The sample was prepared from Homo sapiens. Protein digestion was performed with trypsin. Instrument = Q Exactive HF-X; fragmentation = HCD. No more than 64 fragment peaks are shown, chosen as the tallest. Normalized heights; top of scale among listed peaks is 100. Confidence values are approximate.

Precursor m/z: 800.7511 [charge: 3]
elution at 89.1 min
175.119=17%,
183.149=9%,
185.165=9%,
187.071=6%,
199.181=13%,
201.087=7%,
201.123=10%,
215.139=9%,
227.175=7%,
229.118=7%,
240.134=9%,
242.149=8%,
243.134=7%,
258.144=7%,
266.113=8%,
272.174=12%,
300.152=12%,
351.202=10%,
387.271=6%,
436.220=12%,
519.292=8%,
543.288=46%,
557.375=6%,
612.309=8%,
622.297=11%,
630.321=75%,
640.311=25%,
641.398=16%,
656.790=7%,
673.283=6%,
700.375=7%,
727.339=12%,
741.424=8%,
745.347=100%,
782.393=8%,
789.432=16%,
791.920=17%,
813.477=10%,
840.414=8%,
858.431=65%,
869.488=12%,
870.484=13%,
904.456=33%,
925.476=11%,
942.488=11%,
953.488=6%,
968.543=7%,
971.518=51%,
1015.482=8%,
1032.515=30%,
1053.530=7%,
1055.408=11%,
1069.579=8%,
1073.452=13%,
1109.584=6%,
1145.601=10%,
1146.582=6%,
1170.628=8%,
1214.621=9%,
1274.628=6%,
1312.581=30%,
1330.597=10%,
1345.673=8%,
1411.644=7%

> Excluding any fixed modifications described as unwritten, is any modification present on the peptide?
None.

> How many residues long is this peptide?
It contains 21 residues.

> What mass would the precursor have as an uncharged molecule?
With 1.00728 as the proton mass, (m/z − 1.00728) × 3 = 2399.231 Da.

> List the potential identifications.
QNLSKEELIAELQDCEGLIVR
Match confidence: very high, 98%

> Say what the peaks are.
175.119 y1; 387.271 y3; 519.292 b9-H2O²⁺; 557.375 y5; 789.432 y7; 904.456 y8; 925.476 b8-NH3; 942.488 b8; 1015.482 y9-NH3; 1032.515 y9; 1109.584 b10-NH3; 1145.601 y10; 1274.628 y11; 1345.673 y12

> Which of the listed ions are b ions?
b8.

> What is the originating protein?
D-3-phosphoglycerate dehydrogenase (PHGDH, O43175), residues 34 to 54.

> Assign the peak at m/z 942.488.
Ion: b8. m/z: 942.488. Corresponds to the first 8 residues (QNLSKEEL), charge 1+.

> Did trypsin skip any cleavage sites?
1 found, after K5.